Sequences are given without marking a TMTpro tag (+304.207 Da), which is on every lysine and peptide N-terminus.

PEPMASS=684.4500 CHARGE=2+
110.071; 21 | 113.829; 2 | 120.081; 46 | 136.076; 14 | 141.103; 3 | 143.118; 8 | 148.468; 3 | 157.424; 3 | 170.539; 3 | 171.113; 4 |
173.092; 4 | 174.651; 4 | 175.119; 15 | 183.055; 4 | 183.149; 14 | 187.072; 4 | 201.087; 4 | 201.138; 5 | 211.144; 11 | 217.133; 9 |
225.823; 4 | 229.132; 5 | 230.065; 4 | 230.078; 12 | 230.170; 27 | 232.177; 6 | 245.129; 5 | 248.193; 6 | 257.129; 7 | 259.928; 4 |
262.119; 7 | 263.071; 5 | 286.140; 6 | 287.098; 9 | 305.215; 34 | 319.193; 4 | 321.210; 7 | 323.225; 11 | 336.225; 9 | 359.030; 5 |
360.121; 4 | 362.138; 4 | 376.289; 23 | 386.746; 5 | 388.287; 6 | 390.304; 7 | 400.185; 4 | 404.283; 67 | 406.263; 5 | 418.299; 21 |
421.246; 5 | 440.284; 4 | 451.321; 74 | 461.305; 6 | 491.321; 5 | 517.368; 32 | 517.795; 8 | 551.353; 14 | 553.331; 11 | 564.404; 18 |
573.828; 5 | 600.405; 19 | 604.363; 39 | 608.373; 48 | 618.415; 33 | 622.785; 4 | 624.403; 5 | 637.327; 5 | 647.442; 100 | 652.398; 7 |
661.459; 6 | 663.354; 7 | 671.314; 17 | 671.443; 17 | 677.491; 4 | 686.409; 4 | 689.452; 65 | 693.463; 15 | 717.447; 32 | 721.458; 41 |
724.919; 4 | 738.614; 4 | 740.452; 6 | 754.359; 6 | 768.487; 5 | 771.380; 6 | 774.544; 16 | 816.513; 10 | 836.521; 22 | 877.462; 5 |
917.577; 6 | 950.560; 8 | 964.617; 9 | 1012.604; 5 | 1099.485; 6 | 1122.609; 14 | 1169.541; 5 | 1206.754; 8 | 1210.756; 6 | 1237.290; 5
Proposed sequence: VFGIPVK
Match probability: 60%
Alternatives: another sequence or form [40%]
Peak assignments: 120.081 (imm F), 305.215 (cleaved tag), 376.289 (a1+), 404.283 (b1+), 451.321 (y1+), 551.353 (b2+), 608.373 (b3+), 647.442 (y3+), 693.463 (a4+), 721.458 (b4+), 917.577 (b6+), 964.617 (y6+)

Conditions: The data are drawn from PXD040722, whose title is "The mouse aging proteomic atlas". Organism of origin: Mus musculus. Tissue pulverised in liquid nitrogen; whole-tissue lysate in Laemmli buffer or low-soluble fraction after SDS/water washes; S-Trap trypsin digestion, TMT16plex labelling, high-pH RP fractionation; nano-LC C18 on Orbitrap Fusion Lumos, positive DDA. Conditions of this sample: strain: C57BL/6J; genotype: wild type; mixed in run: ages 6, 15, 24 and 30 months. For digestion, trypsin was used. Measured on Orbitrap Fusion Lumos.